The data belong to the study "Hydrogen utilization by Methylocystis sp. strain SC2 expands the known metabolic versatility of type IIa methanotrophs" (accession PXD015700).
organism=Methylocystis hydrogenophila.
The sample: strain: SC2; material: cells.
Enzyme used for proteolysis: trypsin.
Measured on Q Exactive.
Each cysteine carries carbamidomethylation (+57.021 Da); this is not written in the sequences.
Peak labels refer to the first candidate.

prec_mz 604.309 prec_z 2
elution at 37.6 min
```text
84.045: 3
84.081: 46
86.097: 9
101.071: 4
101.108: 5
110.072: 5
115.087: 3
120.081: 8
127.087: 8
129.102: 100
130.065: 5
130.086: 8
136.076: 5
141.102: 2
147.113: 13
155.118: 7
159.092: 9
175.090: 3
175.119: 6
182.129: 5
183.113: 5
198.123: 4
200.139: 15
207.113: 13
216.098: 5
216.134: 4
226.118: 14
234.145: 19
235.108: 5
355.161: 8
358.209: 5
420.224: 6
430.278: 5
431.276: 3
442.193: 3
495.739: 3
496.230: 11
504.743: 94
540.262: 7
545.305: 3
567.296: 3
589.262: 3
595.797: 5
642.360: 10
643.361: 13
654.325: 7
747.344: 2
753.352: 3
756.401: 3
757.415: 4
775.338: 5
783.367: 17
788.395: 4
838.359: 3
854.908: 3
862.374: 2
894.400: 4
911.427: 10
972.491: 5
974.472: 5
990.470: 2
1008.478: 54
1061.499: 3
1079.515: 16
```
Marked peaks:
- y1 +K, 147.113
- y2 +S, 234.145
- y3 +W, 420.224
- y4 +F, 567.296
- y5 +S, 654.325
- y6 +E, 783.367
- y7 +Q, 911.427
- y8 +P, 1008.478
- y8++, 504.743
- y9 +A, 1079.515
- y9++, 540.262
- b2 +KA, 200.139
- b7, 788.395
- b8 +W, 974.472
- b9 +S, 1061.499
- y1-H2O, 129.102
- y1-NH3, 130.086
- y2-H2O, 216.134
- y7-NH3, 894.400
- y8-H2O, 990.470
- y8-H2O++, 495.739
- y8-NH3++, 496.230
- b2-H2O, 182.129
- b2-NH3, 183.113
- a1, 101.108
- precursor-NH3++, 595.797
- internal PQ-CO, 198.123
- internal PQ, 226.118
- internal PQE, 355.161
- internal PQES, 442.193
- internal PQESF, 589.262
- internal PQESFW, 775.338
- E-H2O immonium, 84.045
- K-NH3 immonium, 84.081
- Q immonium, 101.071
- F immonium, 120.081
- W immonium, 159.092
Candidates:
1. KAPQESFWSK, high
Molecular formula: C56H82N14O16; Calculated monoisotopic mass: 1206.6033 Da; Share of listed intensity explained: 79%; Bond coverage: 9 of 9; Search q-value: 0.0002; Protein: Probable acid stress chaperone HdeA (hdeA, A0ABX6EJ50); Location: 82-91; Measured neutral mass: 1206.603 Da; Stretches of unproven order: none
Probably mixed in: SFSQNPDLAAR, 2+, precursor 603.30. Ions: y1 175.119, b2 235.108, y4 430.278, y5 545.305, y6 642.360, y7 756.401